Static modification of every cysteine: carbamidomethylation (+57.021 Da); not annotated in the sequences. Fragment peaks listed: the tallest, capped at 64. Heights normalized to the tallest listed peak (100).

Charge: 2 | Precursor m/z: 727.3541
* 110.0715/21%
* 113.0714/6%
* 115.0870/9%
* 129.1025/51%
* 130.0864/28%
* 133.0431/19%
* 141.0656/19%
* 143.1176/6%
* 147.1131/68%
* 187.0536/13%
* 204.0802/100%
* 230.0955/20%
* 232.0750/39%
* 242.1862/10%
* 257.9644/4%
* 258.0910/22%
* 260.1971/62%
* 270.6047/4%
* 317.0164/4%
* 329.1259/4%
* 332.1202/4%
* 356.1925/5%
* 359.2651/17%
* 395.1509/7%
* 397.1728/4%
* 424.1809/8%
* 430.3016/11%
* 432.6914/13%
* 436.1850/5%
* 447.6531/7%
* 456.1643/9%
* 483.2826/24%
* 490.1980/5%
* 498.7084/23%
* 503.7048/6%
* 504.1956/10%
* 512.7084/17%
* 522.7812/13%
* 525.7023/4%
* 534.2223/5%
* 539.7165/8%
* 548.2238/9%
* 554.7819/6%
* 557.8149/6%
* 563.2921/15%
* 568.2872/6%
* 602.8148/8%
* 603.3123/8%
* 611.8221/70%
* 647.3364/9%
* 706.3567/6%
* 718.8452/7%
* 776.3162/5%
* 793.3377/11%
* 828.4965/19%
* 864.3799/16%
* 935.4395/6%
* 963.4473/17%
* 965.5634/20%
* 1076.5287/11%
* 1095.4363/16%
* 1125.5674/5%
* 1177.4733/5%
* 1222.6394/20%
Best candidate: CAPCHNNGLAVLK (99%)
Modified residues: only the fixed ones | Molecular formula: C60H100N20O18S2 | Monoisotopic mass: 1452.6966 Da | Mass error: -2.0 ppm | Share of listed intensity explained: 76% | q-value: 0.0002 | Taxon: Salmo salar | Order not shown by the fragments: N6-G8
Explained peaks: y1 (147.1131); y2 (260.1971); y3 (359.2651); y4 (430.3016); y8 (828.4965); y9 (965.5634); y9++ (483.2826); y10 (1125.5674); y10++ (563.2921); y11 (1222.6394); y11++ (611.8221); y12++ (647.3364); b2 (232.0750); b3 (329.1259); b8++ (456.1643); b9++ (512.7084); b10 (1095.4363); b10++ (548.2238); y1-H2O (129.1025); y1-NH3 (130.0864); y2-H2O (242.1862); y10-NH3++ (554.7819); y11-NH3++ (603.3123); b8-NH3++ (447.6531); b9-H2O++ (503.7048); b9-NH3++ (504.1956); b10-NH3++ (539.7165); b11-NH3 (1177.4733); a1 (133.0431); a2 (204.0802); precursor-NH3++ (718.8452); internal PC-CO (230.0955); internal PC (258.0910); internal NGLA (356.1925); internal PCH (395.1509); H immonium (110.0715)

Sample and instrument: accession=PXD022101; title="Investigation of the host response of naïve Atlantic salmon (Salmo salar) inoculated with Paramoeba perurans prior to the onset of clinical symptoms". Species: Salmo salar. Naive Atlantic salmon were challenged with the amoeba Paramoeba perurans, the cause of amoebic gill disease, and gill and serum were sampled from unchallenged controls and at 2, 3, 4, 7, 9, 11 and 14 days post-inoculation (four fish per timepoint). Label-free proteomics compared each timepoint with naive controls to characterise the early host immune response. This deposit holds serum runs only. Protease for the digest: trypsin. MS/MS on Q Exactive, fragmentation by HCD.